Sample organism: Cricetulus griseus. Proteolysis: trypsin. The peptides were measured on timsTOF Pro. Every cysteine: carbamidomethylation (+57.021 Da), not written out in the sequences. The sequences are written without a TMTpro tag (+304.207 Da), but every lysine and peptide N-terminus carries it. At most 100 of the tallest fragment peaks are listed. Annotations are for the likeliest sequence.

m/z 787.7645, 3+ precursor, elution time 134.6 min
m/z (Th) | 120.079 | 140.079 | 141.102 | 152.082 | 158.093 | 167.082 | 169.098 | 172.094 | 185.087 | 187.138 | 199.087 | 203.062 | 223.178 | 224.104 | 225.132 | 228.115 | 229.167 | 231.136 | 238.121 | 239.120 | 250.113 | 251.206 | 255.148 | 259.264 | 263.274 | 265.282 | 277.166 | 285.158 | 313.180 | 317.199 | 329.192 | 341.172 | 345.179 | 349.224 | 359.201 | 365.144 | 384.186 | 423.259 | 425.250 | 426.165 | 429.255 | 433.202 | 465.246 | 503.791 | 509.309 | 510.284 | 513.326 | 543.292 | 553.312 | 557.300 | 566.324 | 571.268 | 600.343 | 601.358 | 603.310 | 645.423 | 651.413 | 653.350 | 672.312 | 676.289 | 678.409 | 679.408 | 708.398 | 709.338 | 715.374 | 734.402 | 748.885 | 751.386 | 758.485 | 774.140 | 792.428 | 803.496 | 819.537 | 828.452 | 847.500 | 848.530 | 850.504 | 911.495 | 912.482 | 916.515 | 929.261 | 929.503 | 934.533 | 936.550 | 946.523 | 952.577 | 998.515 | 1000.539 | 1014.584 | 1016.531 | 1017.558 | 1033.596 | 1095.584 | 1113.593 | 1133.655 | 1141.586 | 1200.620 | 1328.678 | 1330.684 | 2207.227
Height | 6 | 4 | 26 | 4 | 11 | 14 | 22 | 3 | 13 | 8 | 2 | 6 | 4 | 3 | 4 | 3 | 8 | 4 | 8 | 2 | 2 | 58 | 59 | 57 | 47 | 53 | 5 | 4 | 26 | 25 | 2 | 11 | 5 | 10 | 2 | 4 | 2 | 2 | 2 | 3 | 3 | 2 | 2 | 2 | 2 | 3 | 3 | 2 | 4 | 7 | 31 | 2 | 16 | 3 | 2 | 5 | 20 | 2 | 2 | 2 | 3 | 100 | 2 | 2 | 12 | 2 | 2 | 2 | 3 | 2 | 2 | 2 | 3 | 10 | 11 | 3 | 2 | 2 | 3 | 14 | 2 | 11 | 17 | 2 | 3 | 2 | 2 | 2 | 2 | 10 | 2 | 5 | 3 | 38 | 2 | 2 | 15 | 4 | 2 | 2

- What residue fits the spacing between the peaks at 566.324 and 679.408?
  The match is leucine or isoleucine (L/I): gap 113.084, residue mass 113.084.

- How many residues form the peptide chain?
  Its length is 21 residues.

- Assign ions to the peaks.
  y3+ +GPR at 329.192, y6+ +SAL at 600.343, y7+ +D at 715.374, y8+ +L at 828.452, y9+ +T at 929.503, y10+ +S at 1016.531, y11+ +P at 1113.593, y11++ at 557.300, y12+ +S at 1200.620, y13+ +Q at 1328.678, y20++ at 1000.539, b2+ +GF at 509.309, b3+ +G at 566.324, b4+ +L at 679.408, b6+ +PA at 847.500, b7+ +S at 934.533, b8+ +V at 1033.596, y1-NH3+ at 158.093, y2-NH3+ at 255.148, y4-NH3+ at 425.250, y9-H2O+ at 911.495, y9-NH3+ at 912.482, y10-H2O+ at 998.515, y11-H2O+ at 1095.584, y15-H2O++ at 748.885, b7-H2O+ at 916.515, a4+ at 651.413, int. PA-CO at 141.102, int. PA at 169.098, immonium F at 120.079

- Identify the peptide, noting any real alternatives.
  GFGLPASVQSPSTLDSALGPR
Confidence: 99%
Competing matches: n/a

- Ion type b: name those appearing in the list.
  b2, b3, b4, b6, b7 and b8.